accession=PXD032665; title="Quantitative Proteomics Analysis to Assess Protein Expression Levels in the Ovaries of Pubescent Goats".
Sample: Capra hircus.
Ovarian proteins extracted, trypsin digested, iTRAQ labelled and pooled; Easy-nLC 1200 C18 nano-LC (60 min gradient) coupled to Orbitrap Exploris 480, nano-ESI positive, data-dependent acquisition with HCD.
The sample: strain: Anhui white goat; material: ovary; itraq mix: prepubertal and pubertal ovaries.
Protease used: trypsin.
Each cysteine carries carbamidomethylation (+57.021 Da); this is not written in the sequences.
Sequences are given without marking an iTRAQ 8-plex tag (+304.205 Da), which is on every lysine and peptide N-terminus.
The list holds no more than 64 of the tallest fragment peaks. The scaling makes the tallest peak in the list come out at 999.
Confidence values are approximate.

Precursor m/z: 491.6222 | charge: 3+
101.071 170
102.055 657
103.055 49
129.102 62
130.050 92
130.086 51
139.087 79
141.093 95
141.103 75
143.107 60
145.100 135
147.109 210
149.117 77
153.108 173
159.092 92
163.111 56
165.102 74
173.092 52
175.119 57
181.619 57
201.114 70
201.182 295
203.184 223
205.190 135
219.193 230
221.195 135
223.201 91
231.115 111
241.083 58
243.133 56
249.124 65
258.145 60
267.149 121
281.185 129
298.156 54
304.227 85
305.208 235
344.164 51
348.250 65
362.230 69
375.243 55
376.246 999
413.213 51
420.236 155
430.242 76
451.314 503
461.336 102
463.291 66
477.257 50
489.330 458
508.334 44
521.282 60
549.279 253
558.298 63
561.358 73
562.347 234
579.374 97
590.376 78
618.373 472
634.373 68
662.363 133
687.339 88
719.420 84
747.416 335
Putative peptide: ALEEFQK [confident]
PTMs: only the fixed ones | Chemical formula: C53[13C]14H109N15[15N]2O19 | Monoisotopic mass: 1471.8496 Da | Precursor error: -3.3 ppm | Share of listed intensity explained: 49% | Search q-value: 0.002 | Residues the ladder does not order: none
Identified fragments:
  451.314 y1
  579.374 y2
  376.246 b1
  489.330 b2
  618.373 b3
  747.416 b4
  561.358 y2-H2O
  562.347 y2-NH3
  348.250 a1
  461.336 a2
  590.376 a3
  719.420 a4
  101.071 imm(Q)
  102.055 imm(E)
  305.208 tag ion